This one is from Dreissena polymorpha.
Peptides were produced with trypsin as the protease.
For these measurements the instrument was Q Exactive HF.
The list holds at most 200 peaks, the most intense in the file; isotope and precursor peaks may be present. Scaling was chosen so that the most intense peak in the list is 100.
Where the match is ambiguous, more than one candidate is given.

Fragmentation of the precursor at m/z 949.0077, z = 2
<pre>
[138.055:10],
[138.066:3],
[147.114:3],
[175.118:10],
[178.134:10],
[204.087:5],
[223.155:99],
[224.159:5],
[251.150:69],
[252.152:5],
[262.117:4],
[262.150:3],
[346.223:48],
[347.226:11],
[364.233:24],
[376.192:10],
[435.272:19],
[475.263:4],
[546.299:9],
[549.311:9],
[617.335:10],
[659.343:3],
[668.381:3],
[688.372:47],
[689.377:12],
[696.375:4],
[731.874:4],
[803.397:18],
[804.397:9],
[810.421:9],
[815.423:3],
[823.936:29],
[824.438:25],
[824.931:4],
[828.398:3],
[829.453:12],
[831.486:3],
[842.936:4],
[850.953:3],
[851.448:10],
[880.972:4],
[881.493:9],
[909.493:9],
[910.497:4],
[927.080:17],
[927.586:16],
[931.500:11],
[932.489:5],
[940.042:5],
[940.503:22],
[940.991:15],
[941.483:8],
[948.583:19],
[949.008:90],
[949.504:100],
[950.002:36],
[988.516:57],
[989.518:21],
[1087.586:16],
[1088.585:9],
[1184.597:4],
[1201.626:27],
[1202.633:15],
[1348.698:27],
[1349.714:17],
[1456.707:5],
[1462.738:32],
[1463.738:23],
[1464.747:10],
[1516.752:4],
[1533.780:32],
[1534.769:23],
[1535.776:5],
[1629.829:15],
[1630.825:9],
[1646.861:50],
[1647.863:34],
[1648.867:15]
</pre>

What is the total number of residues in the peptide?
It contains 18 residues.

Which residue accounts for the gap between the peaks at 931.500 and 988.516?
A gap of 57.016 fits glycine (G), residue mass 57.021.

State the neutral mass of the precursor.
A neutral mass of 1896.001 Da follows from (m/z − 1.00728) × 2.

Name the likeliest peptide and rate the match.
HILANFNVGKDAAAVNSR
Assignment confidence: 0.99

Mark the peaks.
- 175.118: y1
- 262.150: y2
- 376.192: y3
- 475.263: y4
- 546.299: y5
- 617.335: y6
- 688.372: y7
- 803.397: y8
- 931.500: y9
- 988.516: y10
- 1087.586: y11
- 1201.626: y12
- 1348.698: y13
- 1462.738: y14
- 731.874: y14^2
- 1533.780: y15
- 1646.861: y16
- 823.936: y16^2
- 251.150: b2
- 364.233: b3
- 435.272: b4
- 549.311: b5
- 696.375: b6
- 810.421: b7
- 909.493: b8
- 1184.597: y12-17
- 1516.752: y15-17
- 1629.829: y16-17
- 815.423: y16-17^2
- 346.223: b3-18
- 223.155: a2
- 881.493: a8
- 940.503: parent-17^2
- 949.008: parent^2
- 262.117: internal NF
- 224.159: a2 M+1
- 252.152: b2 M+1
- 347.226: b3-18 M+1
- 689.377: y7 M+1
- 804.397: y8 M+1
- 824.438: y16^2 M+1
- 910.497: b8 M+1
- 949.504: parent^2 M+1
- 950.002: parent^2 M+2
- 989.518: y10 M+1
- 1088.585: y11 M+1
- 1202.633: y12 M+1
- 1463.738: y14 M+1
- 1464.747: y14 M+2
- 1630.825: y16-17 M+1
- 1647.863: y16 M+1
- 1648.867: y16 M+2